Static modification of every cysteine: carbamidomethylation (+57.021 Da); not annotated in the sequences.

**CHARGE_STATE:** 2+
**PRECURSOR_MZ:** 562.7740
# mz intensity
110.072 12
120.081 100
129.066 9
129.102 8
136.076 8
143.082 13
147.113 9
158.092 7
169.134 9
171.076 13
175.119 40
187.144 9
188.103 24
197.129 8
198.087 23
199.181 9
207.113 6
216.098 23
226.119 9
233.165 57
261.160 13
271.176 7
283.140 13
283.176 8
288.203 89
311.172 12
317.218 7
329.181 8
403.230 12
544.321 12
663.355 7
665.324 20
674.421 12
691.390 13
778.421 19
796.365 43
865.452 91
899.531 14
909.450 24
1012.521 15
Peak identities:
175.119  y1
288.203  y2
403.230  y3
665.324  y5
796.365  y6
909.450  y7
216.098  b2
329.181  b3
158.092  y1-NH3
271.176  y2-NH3
198.087  b2-H2O
311.172  b3-H2O
188.103  a2
120.081  imm F
Proposed peptide: NTIMFDDIR, almost certain
Mods: none
Chemical formula: C48H77N13O16S
Precursor error: +0.2 ppm
Intensity explained: 52%
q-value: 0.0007
Observed mass: 1123.533 Da
Order taken from the database: N1-T2, F5-D6

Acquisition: Species listed for the study: Spodoptera frugiperda and Trichoplusia ni. Sample conditions: strain: Sf21; material: cells; extract: tryptic peptides, high pH reversed-phase prefractionated; method: MaxQuant Andromeda peak list, HCD FTMS. Proteolysis: trypsin. Fragments with a clear isotope pattern were recalculated as singly charged ions.